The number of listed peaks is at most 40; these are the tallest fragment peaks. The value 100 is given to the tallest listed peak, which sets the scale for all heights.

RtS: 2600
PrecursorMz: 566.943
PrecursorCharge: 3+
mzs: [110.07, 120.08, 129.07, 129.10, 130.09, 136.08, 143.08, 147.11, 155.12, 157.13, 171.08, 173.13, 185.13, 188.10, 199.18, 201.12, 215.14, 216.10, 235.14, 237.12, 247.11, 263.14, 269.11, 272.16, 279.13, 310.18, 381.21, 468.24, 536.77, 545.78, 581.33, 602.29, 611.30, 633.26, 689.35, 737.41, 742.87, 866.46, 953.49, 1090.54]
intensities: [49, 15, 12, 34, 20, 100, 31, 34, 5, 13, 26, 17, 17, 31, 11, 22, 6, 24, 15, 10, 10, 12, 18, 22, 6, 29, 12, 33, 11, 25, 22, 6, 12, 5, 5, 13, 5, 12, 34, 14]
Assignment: NTYVMHSEGVLSAYK
Conf.: almost certain, 99%
Modifications: none
Chemical formula: C75H115N19O24S
Matched intensity: 78%
Backbone bonds with an ion: 11 of 14
Precursor neutral mass: 1697.807 Da
Residues the ladder does not order: N1-T2, Y3-V4, G9-V10
Labelled peaks:
imm. Y: 136.08
imm. H: 110.07
y9: 953.49
y1-H2O: 129.10
y1: 147.11
y4: 468.24
a2: 188.10
y2: 310.18
y10^2: 545.78
b2: 216.10
internal LS: 201.12
internal LSA: 272.16
y5: 581.33
y1-NH3: 130.09
internal MH: 269.11
internal LS-CO: 173.13
internal YV-CO: 235.14
y10: 1090.54
y7: 737.41
y8: 866.46
internal YV: 263.14
y3: 381.21
y11^2: 611.30
y10-H2O^2: 536.77
y11-H2O^2: 602.29

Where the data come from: Digest: trypsin. The instrument used was Q Exactive.